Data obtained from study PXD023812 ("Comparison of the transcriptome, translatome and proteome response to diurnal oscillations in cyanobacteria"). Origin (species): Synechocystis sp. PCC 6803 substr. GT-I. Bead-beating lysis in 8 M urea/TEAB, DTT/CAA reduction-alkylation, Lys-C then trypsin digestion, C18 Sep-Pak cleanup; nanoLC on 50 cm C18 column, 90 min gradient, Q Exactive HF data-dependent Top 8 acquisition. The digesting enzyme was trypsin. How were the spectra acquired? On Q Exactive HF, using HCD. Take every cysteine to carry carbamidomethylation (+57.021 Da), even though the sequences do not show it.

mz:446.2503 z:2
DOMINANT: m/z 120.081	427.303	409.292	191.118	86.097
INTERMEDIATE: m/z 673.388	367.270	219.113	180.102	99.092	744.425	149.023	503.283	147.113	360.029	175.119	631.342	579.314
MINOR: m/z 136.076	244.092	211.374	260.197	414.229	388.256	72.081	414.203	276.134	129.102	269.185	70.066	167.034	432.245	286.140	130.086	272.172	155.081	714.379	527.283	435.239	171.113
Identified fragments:
- imm L/I, 86.097
- imm F, 120.081
- y(1)-H2O, 129.102
- y(1)-NH3, 130.086
- y(1), 147.113
- internal-GL, 171.113
- a(2), 191.118
- b(2), 219.113
- internal-DQ, 244.092
- y(2), 260.197
- b(3), 276.134
- internal-GLD, 286.140
- y(3), 388.256
- y(4), 503.283
- y(6), 673.388
- y(7), 744.425
Shortlist: {"FAGLDQLK": "99%"}
Mods: none; Monoisotopic mass: 890.4862 Da; Precursor error: -0.1 ppm; Explained intensity: 51%; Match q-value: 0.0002; Source protein: Bifunctional riboflavin kinase/FMN adenylyltransferase (ribF, P73651)